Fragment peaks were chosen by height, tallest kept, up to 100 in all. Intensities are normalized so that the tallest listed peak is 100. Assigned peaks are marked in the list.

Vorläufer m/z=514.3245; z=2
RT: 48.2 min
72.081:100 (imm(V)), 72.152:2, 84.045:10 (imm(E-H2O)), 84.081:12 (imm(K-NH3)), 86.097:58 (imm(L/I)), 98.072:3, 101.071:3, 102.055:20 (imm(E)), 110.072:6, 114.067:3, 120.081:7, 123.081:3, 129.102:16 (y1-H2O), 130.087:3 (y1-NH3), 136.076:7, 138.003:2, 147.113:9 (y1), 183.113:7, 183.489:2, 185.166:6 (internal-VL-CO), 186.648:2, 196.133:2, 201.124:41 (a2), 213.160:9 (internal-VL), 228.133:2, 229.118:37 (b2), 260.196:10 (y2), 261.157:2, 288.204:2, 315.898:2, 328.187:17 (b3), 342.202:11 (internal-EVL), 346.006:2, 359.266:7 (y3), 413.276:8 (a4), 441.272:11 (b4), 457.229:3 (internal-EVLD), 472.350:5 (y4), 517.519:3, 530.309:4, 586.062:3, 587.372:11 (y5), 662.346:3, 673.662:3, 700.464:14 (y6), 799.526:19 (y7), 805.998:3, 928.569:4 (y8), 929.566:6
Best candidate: VEVLDIVLK (secure, 99%)
Molecular formula: C48H86N10O14 | Calculated mass: 1026.6325 Da | Species: Anaerostipes caccae | Cleavage: one end was not made by the enzyme | Order not fixed by the main ion series: none

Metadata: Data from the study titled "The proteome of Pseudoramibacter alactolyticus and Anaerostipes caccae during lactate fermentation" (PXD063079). Species in the dataset: Anaerostipes caccae and Pseudoramibacter alactolyticus. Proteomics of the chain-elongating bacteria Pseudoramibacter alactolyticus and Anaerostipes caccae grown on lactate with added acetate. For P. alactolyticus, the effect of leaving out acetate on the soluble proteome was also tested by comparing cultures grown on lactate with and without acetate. The sample: material: cells; time: mid-exponential phase. Digested with trypsin. The spectra come from Q Exactive, and fragmentation was by HCD.